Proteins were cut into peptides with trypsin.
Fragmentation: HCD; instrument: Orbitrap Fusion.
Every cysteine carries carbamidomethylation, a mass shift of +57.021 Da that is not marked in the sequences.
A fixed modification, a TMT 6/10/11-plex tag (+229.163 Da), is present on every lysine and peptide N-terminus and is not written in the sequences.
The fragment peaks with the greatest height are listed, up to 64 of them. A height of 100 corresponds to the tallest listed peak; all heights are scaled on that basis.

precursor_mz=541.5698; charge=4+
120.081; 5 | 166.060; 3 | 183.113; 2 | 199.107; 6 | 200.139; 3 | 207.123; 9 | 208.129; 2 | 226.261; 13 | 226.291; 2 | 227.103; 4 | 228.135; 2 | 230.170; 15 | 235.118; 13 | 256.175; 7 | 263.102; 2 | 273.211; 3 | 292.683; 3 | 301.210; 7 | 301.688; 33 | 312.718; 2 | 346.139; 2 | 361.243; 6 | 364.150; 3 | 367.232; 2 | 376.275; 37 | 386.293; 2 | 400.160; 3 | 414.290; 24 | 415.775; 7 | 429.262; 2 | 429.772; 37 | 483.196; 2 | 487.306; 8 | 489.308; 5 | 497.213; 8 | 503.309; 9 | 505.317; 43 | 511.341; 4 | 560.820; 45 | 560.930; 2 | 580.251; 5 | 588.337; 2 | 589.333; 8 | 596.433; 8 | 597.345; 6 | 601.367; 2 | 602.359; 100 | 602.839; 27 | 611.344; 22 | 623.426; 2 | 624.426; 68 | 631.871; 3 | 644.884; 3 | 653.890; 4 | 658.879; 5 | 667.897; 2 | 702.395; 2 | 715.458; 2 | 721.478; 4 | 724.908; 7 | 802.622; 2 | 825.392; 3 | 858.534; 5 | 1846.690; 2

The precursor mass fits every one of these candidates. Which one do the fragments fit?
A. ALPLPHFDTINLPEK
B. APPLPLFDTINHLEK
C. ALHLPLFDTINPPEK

Selected: A, ALPLPHFDTINLPEK. Matched b and y ions: 15 for A, 4 for B and 6 for C.

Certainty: very high
Assigned peaks:
F immonium	120.081
internal PE-28	199.107
internal IN-28	200.139
internal PH-28	207.123
internal PE	227.103
internal IN	228.135
intact tag	230.170
internal PH	235.118
internal FD	263.102
a1	273.211
y3-18^2	292.683
b1	301.210
y3^2	301.688
internal FDT-18	346.139
internal FDT	364.150
y1	376.275
a2	386.293
internal HFD	400.160
b2	414.290
b6^2	429.772
y2-18	487.306
internal PHFD	497.213
b7^2	503.309
y2	505.317
b3	511.341
b8^2	560.820
a4	596.433
b9^2	611.344
b4	624.426
b10-18^2	658.879
y4	715.458
b5	721.478
b11^2	724.908
b6	858.534